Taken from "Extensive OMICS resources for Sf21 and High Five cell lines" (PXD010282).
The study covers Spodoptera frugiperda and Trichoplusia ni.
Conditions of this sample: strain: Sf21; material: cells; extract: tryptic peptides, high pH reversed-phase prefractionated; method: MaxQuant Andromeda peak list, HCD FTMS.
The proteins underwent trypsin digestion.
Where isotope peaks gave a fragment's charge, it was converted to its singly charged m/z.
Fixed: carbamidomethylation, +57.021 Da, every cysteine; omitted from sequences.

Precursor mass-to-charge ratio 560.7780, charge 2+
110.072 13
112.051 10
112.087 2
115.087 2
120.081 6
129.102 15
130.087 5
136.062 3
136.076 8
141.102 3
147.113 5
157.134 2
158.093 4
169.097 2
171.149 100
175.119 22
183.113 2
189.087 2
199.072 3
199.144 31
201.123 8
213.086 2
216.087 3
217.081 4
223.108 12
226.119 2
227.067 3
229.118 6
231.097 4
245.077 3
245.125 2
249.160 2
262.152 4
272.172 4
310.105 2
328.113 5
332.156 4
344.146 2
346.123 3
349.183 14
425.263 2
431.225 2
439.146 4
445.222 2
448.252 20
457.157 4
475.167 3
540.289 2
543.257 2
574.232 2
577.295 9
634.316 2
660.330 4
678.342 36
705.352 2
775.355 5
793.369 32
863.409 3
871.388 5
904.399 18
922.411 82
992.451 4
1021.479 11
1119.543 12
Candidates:
  VVEDTEVSSR: 99%
Mods: none
Chemical formula: C45H77N13O20
Monoisotopic mass: 1119.5408 Da
Intensity explained: 75%
Precursor neutral mass: 1119.541 Da
Identified fragments:
y(1)	175.12
y(2)	262.15
y(3)	349.18
y(4)	448.25
y(5)	577.30
y(6)	678.34
y(7)	793.37
y(8)	922.41
y(9)	1021.48
b(2)	199.14
y(1)-NH3	158.09
y(2)-NH3	245.13
y(3)-NH3	332.16
y(4)-NH3	431.23
y(6)-H2O	660.33
y(7)-H2O	775.36
y(8)-H2O	904.40
a(2)	171.15
internal DT-CO	189.09
internal DT-H2O	199.07
internal VE-CO	201.12
internal TE-H2O	213.09
internal DT	217.08
internal ED-H2O	227.07
internal VE	229.12
internal TE	231.10
internal ED	245.08
internal EDT-H2O	328.11
internal VED	344.15
internal EDT	346.12
internal EDTE	475.17
immonium R-NH3	112.09